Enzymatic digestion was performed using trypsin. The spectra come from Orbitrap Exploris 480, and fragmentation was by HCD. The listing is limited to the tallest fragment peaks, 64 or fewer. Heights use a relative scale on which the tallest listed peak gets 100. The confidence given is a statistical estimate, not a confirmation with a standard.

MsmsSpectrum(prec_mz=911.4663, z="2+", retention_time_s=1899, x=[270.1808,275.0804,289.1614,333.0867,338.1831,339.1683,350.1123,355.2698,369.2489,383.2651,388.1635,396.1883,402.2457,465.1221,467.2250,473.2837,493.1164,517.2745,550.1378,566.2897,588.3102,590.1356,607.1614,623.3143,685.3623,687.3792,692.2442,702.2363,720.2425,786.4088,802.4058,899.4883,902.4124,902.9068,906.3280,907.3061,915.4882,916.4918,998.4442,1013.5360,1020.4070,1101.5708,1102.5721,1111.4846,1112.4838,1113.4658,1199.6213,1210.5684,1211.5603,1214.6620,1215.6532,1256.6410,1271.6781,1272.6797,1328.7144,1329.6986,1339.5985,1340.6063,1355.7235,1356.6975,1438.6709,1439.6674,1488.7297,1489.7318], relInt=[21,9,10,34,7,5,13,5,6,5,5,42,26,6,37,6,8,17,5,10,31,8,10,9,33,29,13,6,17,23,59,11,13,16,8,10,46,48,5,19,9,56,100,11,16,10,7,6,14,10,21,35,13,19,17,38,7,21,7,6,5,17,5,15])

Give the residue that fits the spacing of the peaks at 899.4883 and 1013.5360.
The match is asparagine (N): gap 114.0477, residue mass 114.0429.

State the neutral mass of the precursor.
1820.918 Da, which is the difference m/z − 1.00728 multiplied by 2.

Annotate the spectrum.
339.1683 → b(3)
396.1883 → b(4)
467.2250 → b(5)
473.2837 → y(4)
566.2897 → b(6)
588.3102 → y(5)
623.3143 → b(7)
685.3623 → y(6)
786.4088 → y(7)
899.4883 → y(8)
1013.5360 → y(9)
1199.6213 → y(10)
1256.6410 → y(11)

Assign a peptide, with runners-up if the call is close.
[Gln->pyro-Glu]-QNLGAVGWNLTPDQVAR
Confidence in the match: 99%
Other contenders: none close
Looks chimeric with: C[Carbamidomethyl]GDC[Carbamidomethyl]GGLWIDVADLNR (2+), giving y(2) 289.1614, b(3) 333.0867, y(3) 402.2457, b(4) 493.1164, y(4) 517.2745, b(5) 550.1378, b(6) 607.1614, y(6) 687.3792, b(7) 720.2425, y(7) 802.4058, b(8) 906.3280, y(8) 915.4882, y(9) 1101.5708, y(11) 1271.6781, y(13) 1488.7297